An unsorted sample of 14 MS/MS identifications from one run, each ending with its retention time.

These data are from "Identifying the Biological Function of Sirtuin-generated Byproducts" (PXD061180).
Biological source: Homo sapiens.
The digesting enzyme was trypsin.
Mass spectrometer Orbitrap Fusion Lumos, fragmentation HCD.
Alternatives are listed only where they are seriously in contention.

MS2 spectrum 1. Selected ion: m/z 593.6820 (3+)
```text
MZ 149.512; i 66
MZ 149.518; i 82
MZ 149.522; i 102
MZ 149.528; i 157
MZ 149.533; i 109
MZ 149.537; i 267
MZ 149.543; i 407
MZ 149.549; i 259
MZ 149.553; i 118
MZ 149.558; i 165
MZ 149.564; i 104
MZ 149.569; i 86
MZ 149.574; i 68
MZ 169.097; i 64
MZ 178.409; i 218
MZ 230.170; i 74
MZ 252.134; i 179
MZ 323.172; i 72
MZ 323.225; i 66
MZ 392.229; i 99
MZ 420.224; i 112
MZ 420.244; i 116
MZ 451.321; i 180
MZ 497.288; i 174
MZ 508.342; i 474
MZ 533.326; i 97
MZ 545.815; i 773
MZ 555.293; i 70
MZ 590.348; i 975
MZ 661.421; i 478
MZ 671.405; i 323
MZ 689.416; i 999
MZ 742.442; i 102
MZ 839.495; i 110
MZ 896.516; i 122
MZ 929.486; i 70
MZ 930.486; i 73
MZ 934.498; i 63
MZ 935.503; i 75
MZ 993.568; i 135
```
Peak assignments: 451.321 y1, 508.342 y2, 671.405 y3, 742.442 y4, 839.495 y5, 896.516 y6, 993.568 y7, 497.288 y7++, 545.815 y8++, 420.244 b1, 533.326 b2, 590.348 b3, 689.416 b4, 661.421 a4, 169.097 internal PA, 252.134 internal PPG, 323.172 internal PGPA, 420.224 internal PPGPA
Sequences that fit:
#1 [+304.2071]-DLGVPPGPAYGK[+304.2071] 99%
Retention time: 40.3 min

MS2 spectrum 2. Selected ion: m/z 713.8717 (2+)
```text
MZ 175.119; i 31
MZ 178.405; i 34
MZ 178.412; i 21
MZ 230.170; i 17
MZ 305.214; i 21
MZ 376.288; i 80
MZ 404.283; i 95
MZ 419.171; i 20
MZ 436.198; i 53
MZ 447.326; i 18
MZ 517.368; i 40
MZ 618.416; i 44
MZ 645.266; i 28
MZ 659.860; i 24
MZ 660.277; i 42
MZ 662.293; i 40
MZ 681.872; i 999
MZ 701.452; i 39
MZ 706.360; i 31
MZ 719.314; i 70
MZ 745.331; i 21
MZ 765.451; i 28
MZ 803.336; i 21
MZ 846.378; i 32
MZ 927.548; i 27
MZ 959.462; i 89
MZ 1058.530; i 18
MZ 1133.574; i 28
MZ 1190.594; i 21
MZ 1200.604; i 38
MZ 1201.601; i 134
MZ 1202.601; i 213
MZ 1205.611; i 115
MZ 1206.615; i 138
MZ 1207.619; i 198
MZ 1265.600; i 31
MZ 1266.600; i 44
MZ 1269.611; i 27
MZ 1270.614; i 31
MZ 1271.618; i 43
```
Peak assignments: 175.119 y1, 436.198 y3, 662.293 y5, 404.283 b1, 517.368 b2, 618.416 b3, 765.451 b4, 419.171 y3-NH3, 645.266 y5-NH3, 745.331 y6-CH4SO, 846.378 y7-CH4SO, 959.462 y8-CH4SO, 701.452 b4-CH4SO, 927.548 b6-CH4SO, 376.288 a1, 681.872 precursor-CH4SO++, 305.214 tag ion
Sequences that fit:
#1 [+304.2071]-VLTM[+15.9949]PETC[+57.0215]R 99%
Retention time: 16.6 min

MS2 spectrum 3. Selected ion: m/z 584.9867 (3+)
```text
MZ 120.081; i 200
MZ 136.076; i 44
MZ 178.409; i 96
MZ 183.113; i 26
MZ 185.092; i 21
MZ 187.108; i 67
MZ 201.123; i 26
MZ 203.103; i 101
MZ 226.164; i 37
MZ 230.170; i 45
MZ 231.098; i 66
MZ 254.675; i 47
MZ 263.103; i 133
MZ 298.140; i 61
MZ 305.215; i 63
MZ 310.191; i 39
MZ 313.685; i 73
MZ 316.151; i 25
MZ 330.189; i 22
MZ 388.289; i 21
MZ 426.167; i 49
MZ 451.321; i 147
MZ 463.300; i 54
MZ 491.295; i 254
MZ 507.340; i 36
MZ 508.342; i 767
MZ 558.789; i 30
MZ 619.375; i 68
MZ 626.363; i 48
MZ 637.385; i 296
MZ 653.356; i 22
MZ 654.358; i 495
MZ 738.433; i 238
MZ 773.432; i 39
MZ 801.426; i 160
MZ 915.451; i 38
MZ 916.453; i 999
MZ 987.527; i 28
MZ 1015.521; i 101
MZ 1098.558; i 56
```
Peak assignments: 451.321 y1, 226.164 y1++, 508.342 y2, 254.675 y2++, 637.385 y3, 738.433 y4, 491.295 b1, 654.358 b2, 801.426 b3, 916.453 b4, 1015.521 b5, 619.375 y3-H2O, 310.191 y3-H2O++, 1098.558 b6-H2O, 463.300 a1, 626.363 a2, 773.432 a3, 987.527 a5, 183.113 internal VT-H2O, 201.123 internal VT, 203.103 internal TE-CO, 231.098 internal TE, 263.103 internal FD, 298.140 internal DVT-H2O, 316.151 internal DVT, 426.167 internal YFD, 120.081 immonium F, 136.076 immonium Y, 305.215 tag ion
Sequences that fit:
#1 [+304.2071]-WYFDVTEGK[+304.2071] 99%
Retention time: 70.3 min

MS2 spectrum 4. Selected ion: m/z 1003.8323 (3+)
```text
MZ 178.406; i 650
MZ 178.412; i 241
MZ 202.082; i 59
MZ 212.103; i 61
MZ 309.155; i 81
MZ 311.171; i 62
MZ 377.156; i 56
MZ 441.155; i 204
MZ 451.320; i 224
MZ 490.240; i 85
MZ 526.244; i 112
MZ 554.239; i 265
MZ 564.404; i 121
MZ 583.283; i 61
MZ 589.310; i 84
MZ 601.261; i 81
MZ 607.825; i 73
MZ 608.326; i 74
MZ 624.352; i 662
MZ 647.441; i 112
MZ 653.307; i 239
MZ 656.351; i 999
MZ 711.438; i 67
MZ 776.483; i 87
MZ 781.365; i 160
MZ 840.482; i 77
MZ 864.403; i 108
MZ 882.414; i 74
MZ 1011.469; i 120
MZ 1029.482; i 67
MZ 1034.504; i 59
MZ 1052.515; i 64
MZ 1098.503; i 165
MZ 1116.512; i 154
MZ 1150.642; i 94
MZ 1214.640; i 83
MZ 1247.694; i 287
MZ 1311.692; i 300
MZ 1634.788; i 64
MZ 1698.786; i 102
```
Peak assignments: 451.320 y1, 564.404 y2, 711.438 y3, 840.482 y4, 1214.640 y7, 607.825 y7++, 1311.692 y8, 656.351 y8++, 441.155 b3, 554.239 b4, 653.307 b5, 781.365 b6, 882.414 b7, 1029.482 b8, 1116.512 b9, 1698.786 b15, 647.441 y3-CH4SO, 776.483 y4-CH4SO, 1150.642 y7-CH4SO, 1247.694 y8-CH4SO, 624.352 y8-CH4SO++, 377.156 b3-CH4SO, 490.240 b4-CH4SO, 589.310 b5-CH4SO, 864.403 b7-H2O, 1011.469 b8-H2O, 1052.515 b9-CH4SO, 1098.503 b9-H2O, 1634.788 b15-CH4SO, 526.244 a4, 202.082 internal NS, 212.103 internal PN, 309.155 internal PPN, 311.171 internal PVN, 583.283 internal PVNSGQ, 601.261 internal PPNYE, 608.326 y7++ 13C
Sequences that fit:
#1 [+42.0106]-M[+15.9949]NHIVQTFSPVNSGQPPNYEM[+15.9949]LK[+304.2071] 99%
Retention time: 58.3 min

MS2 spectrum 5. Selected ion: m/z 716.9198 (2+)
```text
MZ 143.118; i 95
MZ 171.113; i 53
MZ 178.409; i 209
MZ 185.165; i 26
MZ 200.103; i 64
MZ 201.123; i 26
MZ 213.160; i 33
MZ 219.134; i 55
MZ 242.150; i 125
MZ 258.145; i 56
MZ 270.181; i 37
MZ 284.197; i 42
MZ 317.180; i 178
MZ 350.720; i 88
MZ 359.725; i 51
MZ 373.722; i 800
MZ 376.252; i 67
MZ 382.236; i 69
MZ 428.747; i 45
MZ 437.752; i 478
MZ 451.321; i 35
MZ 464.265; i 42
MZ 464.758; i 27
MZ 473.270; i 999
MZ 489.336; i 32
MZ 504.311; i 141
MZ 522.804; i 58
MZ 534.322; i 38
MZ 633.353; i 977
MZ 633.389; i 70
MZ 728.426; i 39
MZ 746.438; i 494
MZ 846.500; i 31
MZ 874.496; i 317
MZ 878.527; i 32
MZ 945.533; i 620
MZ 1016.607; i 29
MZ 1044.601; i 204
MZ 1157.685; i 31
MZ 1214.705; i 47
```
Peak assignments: 219.134 y2, 376.252 b1, 504.311 b2, 633.353 b3, 746.438 b4, 874.496 b5, 945.533 b6, 1044.601 b7, 1157.685 b8, 1214.705 b9, 201.123 y2-H2O, 258.145 y3-H2O, 728.426 b4-H2O, 846.500 a5, 1016.607 a7, 143.118 internal AV-CO, 171.113 internal AV, 185.165 internal VL-CO, 200.103 internal QA, 213.160 internal VL, 242.150 internal LQ, 270.181 internal VLG, 284.197 internal AVL
Sequences that fit:
#1 [+304.2071]-AQELQAVLGLS 99%
Retention time: 84.2 min

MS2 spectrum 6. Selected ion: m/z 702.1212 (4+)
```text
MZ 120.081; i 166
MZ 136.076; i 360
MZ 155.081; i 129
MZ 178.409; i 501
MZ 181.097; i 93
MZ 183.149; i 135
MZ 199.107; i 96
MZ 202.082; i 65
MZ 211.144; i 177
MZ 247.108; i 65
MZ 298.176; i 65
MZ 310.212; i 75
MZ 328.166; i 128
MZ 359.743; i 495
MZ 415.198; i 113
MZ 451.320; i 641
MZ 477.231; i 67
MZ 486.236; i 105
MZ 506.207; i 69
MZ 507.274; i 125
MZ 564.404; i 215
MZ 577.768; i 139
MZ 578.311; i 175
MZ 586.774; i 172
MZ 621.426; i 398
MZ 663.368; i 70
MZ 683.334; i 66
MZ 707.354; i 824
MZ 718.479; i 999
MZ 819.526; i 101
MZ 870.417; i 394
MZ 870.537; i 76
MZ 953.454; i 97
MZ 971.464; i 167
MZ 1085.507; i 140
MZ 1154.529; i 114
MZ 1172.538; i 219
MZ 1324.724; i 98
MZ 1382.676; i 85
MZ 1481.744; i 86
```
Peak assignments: 451.320 y1, 564.404 y2, 621.426 y3, 718.479 y4, 359.743 y4++, 819.526 y5, 1324.724 y9, 507.274 b2, 578.311 b3, 707.354 b4, 870.417 b5, 971.464 b6, 1085.507 b7, 1172.538 b8, 1382.676 b10, 1481.744 b11, 953.454 b6-H2O, 1154.529 b8-H2O, 155.081 internal PG, 181.097 internal PT-H2O, 183.149 internal PL-CO, 199.107 internal PT, 202.082 internal NS, 211.144 internal PL, 298.176 internal SPL, 310.212 internal PLV, 506.207 internal PTFC[+57.0215], 120.081 immonium F, 136.076 immonium Y
Sequences that fit:
#1 [+304.2071]-SDAEYTNSPLVPTFC[+57.0215]TPGLK[+304.2071] 99%
Retention time: 80.4 min

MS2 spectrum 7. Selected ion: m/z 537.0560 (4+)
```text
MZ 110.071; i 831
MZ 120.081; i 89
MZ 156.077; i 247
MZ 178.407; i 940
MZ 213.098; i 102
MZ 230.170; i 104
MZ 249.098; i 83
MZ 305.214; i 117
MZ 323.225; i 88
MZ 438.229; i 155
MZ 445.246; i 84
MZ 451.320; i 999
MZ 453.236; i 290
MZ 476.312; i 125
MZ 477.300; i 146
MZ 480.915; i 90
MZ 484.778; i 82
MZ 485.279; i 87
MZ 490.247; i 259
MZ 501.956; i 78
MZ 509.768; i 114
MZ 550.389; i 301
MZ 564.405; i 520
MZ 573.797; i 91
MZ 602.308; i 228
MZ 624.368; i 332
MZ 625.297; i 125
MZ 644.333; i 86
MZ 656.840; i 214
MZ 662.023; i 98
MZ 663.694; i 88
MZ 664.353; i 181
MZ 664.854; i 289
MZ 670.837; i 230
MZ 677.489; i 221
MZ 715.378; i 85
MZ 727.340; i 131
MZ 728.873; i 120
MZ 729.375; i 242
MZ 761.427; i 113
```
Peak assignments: 451.320 y1, 564.405 y2, 677.489 y3, 477.300 b2, 624.368 b3, 761.427 b4, 445.246 b5++, 509.768 b6++, 573.797 b7++, 602.308 b8++, 670.837 b9++, 490.247 b10+++, 110.071 immonium H, 120.081 immonium F, 305.214 tag ion
Sequences that fit:
#1 [+304.2071]-TAFHQEQGHQLLK[+304.2071] 99%
Retention time: 17.2 min

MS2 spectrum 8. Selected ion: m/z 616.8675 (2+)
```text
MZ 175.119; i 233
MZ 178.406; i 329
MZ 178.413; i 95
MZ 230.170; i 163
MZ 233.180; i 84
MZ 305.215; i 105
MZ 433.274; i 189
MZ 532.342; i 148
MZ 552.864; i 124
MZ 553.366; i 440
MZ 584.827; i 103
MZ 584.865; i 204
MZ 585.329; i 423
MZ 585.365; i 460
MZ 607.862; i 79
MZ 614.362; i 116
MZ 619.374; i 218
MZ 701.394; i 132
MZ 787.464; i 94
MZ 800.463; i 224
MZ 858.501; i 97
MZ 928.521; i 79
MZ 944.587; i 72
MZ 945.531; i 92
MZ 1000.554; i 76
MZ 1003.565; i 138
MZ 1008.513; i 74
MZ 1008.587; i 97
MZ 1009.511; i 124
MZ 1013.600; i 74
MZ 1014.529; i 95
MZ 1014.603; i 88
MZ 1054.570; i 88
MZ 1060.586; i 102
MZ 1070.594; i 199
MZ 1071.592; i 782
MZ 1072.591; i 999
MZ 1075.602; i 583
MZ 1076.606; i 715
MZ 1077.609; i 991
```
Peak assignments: 175.119 y1, 614.362 y6, 701.394 y7, 800.463 y8, 433.274 b1, 532.342 b2, 619.374 b3, 787.464 b5, 858.501 b6, 945.531 b7, 607.862 precursor-H2O++, 305.215 tag ion
Sequences that fit:
#1 [+304.2071]-QVSPAASLR 99%
Retention time: 15.7 min

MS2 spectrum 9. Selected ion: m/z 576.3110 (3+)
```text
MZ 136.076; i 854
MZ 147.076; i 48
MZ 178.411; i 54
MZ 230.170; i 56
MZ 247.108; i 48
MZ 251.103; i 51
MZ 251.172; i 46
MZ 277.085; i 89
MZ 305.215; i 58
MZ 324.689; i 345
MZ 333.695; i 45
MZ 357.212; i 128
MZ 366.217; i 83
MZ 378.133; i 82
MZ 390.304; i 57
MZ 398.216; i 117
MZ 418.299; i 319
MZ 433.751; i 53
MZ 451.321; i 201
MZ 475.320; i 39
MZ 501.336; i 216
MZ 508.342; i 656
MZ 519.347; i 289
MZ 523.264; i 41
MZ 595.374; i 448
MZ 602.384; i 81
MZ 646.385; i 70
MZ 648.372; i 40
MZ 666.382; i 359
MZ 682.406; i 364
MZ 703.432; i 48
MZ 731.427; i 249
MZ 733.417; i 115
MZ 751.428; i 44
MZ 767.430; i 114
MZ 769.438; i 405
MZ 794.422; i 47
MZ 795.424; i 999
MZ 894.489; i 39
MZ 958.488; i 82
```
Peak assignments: 451.321 y1, 508.342 y2, 595.374 y3, 682.406 y4, 769.438 y5, 418.299 b1, 519.347 b2, 666.382 b3, 795.424 b4, 958.488 b5, 751.428 y5-H2O, 501.336 b2-H2O, 602.384 b3-CH4SO, 648.372 b3-H2O, 731.427 b4-CH4SO, 894.489 b5-CH4SO, 390.304 a1, 767.430 a4, 251.103 internal YS, 277.085 internal M[+15.9949]E, 378.133 internal TM[+15.9949]E, 136.076 immonium Y, 305.215 tag ion
Sequences that fit:
#1 [+304.2071]-ITM[+15.9949]EYSSSGK[+304.2071] 99%
Retention time: 16.9 min

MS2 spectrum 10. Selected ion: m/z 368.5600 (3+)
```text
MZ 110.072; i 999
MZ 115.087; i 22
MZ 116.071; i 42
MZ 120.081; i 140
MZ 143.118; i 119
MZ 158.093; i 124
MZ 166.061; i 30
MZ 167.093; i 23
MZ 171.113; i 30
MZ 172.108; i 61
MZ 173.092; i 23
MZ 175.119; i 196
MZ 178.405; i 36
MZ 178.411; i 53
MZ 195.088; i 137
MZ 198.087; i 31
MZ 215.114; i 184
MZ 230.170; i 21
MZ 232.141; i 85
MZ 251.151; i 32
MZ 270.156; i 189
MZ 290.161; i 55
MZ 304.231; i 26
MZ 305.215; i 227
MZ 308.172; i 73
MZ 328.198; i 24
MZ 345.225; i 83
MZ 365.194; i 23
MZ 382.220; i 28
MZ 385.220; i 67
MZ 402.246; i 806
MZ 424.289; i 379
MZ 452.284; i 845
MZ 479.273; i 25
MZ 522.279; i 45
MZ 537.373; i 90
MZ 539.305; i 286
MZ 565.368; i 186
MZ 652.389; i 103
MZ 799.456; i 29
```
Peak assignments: 175.119 y1, 232.141 y2, 345.225 y3, 402.246 y4, 539.305 y5, 270.156 y5++, 652.389 y6, 452.284 b1, 565.368 b2, 158.093 y1-NH3, 215.114 y2-NH3, 328.198 y3-NH3, 385.220 y4-NH3, 522.279 y5-NH3, 424.289 a1, 537.373 a2, 143.118 internal GI-CO, 167.093 internal HG-CO, 171.113 internal GI, 195.088 internal HG, 251.151 internal IH, 308.172 internal IHG, 365.194 internal HGIG, 110.072 immonium H, 120.081 immonium F, 305.215 tag ion
Sequences that fit:
#1 [+304.2071]-FIHGIGR 99%
Retention time: 18.7 min

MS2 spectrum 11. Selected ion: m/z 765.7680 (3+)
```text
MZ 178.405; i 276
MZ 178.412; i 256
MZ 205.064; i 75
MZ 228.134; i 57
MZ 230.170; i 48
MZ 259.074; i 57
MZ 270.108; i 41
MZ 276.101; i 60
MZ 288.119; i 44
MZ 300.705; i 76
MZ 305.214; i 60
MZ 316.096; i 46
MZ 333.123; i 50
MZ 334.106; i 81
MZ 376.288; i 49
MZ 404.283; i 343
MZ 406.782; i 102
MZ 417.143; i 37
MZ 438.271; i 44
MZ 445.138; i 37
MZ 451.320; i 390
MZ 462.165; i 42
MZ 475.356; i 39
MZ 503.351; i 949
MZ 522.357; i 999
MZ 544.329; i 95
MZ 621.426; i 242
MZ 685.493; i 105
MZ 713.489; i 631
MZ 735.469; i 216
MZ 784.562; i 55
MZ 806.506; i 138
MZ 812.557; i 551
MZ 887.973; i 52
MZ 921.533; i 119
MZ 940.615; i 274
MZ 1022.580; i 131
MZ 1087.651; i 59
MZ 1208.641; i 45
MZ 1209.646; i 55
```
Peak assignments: 451.320 y1, 522.357 y2, 621.426 y3, 735.469 y4, 806.506 y5, 921.533 y6, 1022.580 y7, 1208.641 y9, 404.283 b1, 503.351 b2, 713.489 b4, 812.557 b5, 940.615 b6, 1087.651 b7, 887.973 y14-H2O++, 376.288 a1, 475.356 a2, 685.493 a4, 784.562 a5, 205.064 internal M[+15.9949]G, 228.134 internal VQ, 270.108 internal GET-H2O, 276.101 internal QM[+15.9949], 288.119 internal GET, 316.096 internal M[+15.9949]GE-H2O, 333.123 internal QM[+15.9949]G, 334.106 internal M[+15.9949]GE, 438.271 internal PLVQ, 462.165 internal QM[+15.9949]GE, 305.214 tag ion, 1209.646 y9 13C
Sequences that fit:
#1 [+304.2071]-VVPLVQM[+15.9949]GETDANVAK[+304.2071] 99%
Retention time: 57.5 min

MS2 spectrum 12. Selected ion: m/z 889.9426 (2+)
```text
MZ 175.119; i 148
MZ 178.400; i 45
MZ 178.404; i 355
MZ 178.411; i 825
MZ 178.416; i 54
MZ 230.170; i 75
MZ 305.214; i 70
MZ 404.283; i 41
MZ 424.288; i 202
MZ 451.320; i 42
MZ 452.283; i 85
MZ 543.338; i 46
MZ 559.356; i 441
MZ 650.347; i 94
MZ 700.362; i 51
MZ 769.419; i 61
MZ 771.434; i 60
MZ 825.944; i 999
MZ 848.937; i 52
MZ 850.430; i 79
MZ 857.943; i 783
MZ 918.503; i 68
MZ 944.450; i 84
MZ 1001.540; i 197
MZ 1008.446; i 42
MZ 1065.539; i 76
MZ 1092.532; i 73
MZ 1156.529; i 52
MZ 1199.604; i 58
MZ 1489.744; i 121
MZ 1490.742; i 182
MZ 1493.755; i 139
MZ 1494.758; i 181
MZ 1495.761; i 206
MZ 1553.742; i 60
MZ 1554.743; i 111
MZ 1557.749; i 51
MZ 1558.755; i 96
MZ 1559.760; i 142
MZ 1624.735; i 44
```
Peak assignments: 175.119 y1, 559.356 y5, 771.434 y7, 918.503 y8, 1065.539 y9, 452.283 b1, 1008.446 b5, 1001.540 y9-CH4SO, 650.347 b3-CH4SO, 944.450 b5-CH4SO, 1156.529 b7-CH4SO, 424.288 a1, 857.943 precursor-CH4SO++, 305.214 tag ion
Sequences that fit:
#1 [+304.2071]-FM[+15.9949]DM[+15.9949]FPDASLIR 99%
Retention time: 68.4 min

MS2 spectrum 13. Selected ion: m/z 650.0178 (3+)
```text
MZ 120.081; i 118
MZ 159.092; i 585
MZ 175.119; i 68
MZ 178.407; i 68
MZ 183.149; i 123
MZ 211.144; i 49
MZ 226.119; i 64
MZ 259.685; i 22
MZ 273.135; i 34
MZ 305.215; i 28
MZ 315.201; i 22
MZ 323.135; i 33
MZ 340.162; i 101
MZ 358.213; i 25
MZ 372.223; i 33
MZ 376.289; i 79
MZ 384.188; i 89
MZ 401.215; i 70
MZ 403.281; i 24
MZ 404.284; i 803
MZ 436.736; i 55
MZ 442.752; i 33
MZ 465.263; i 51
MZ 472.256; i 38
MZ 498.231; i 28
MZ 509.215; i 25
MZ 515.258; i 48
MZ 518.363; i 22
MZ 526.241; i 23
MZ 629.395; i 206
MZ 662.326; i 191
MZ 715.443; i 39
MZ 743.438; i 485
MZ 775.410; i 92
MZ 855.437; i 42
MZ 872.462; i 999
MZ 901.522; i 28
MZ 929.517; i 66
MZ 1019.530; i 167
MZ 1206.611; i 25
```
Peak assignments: 175.119 y1, 401.215 y3, 515.258 y4, 662.326 y5, 775.410 y6, 872.462 y7, 436.736 y7++, 1019.530 y8, 404.284 b1, 629.395 b3, 743.438 b4, 929.517 b5, 384.188 y3-NH3, 498.231 y4-NH3, 855.437 y7-NH3, 376.289 a1, 715.443 a4, 901.522 a5, 183.149 internal PI-CO, 211.144 internal PI, 226.119 internal PQ, 340.162 internal PQN, 358.213 internal FPI, 472.256 internal PIFN, 526.241 internal PQNW, 120.081 immonium F, 159.092 immonium W, 305.215 tag ion
Sequences that fit:
#1 [+304.2071]-VPQNWFPIFNPER 99%
Retention time: 84.4 min

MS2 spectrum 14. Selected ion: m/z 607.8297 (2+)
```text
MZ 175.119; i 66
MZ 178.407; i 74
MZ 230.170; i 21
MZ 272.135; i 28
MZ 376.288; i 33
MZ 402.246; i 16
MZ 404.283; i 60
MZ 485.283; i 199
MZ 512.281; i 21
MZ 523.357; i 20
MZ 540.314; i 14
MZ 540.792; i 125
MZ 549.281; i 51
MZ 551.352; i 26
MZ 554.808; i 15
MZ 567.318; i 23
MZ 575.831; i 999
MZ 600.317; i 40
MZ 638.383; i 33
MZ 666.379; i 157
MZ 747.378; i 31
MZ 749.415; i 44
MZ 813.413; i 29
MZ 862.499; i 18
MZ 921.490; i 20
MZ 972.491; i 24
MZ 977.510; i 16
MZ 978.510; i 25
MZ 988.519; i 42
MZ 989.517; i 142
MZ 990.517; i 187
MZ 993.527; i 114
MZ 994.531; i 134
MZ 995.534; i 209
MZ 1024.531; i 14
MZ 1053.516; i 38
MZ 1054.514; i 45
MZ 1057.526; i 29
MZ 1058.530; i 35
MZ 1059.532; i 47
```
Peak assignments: 175.119 y1, 402.246 y3, 549.281 y4, 404.283 b1, 551.352 b2, 666.379 b3, 813.413 b4, 272.135 y2-NH3, 485.283 y4-CH4SO, 747.378 y6-CH4SO, 749.415 b4-CH4SO, 862.499 b5-CH4SO, 376.288 a1, 523.357 a2, 638.383 a3, 575.831 precursor-CH4SO++
Sequences that fit:
#1 [+304.2071]-VFDM[+15.9949]LNR 99%
Retention time: 26.0 min